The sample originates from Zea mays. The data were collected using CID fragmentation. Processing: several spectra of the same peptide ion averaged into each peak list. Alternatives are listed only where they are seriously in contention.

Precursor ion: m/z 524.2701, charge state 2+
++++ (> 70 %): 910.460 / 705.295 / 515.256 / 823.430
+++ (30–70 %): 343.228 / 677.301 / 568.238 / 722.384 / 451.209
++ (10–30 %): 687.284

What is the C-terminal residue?
Lysine (K).

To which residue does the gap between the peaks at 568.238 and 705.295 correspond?
The two peaks differ by 137.057; this matches histidine (H), residue mass 137.059.

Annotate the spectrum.
343.228,y3
722.384,y7
823.430,y8
910.460,y9
568.238,b6
705.295,b7
451.209,b9^2+
687.284,b7-H2O
677.301,a7
515.256,p-H2O^2+

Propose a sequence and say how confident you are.
HSTGQGHPVK 99%

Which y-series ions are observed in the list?
y3, y7, y8 and y9.

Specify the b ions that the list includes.
b6, b7 and b9.

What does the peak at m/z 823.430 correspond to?
The ion y8 accounts for m/z 823.430: the last 8 residues (TGQGHPVK), charge 1+.